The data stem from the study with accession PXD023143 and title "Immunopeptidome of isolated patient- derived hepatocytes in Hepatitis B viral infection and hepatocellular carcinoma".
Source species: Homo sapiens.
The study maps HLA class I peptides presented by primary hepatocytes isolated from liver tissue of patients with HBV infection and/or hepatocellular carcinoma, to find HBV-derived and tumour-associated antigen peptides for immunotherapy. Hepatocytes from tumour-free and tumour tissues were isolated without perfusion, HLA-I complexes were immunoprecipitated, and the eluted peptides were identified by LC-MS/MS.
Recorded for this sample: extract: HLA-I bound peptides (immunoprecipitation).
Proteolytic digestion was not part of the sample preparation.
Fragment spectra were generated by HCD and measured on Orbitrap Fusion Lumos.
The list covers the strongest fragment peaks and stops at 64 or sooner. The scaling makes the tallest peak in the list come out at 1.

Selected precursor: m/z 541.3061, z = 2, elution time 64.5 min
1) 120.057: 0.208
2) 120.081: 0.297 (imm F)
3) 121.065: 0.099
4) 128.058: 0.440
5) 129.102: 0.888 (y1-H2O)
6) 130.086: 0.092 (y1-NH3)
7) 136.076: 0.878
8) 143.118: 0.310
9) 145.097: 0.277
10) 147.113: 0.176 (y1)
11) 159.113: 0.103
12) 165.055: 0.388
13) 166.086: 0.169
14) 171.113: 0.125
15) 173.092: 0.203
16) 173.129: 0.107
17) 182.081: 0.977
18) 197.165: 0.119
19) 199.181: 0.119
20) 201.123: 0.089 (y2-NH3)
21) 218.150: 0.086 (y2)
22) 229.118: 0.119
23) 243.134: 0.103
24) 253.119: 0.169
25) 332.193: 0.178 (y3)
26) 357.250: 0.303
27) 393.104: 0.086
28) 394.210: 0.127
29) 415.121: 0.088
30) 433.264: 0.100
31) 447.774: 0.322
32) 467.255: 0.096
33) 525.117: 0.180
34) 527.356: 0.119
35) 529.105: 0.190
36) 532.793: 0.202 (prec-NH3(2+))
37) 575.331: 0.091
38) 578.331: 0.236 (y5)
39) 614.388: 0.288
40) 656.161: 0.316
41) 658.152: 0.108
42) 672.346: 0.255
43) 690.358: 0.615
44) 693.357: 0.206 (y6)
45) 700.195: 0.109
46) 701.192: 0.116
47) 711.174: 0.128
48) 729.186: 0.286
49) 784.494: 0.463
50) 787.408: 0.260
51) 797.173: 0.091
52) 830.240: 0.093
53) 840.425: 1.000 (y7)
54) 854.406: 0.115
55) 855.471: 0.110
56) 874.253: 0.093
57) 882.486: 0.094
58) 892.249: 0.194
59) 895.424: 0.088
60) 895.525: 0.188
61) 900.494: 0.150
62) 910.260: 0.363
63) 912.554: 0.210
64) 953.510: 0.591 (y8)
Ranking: {"KLFDFVNAK": 0.99}
Chemical formula: C52H80N12O13; Calculated mass: 1080.5968 Da; Mass error: +0.8 ppm; Matched intensity: 26%; Cleavages seen: 7 of 8; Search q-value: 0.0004; Neutral mass: 1080.598 Da; Residues whose order the peaks leave open: F5-V6
Likely co-fragmented peptide: AVQGISGLPLK (2+), giving b2 (171.113), y3 (357.250), y5 (527.356), y6 (614.388), y8 (784.494), y9 (912.554)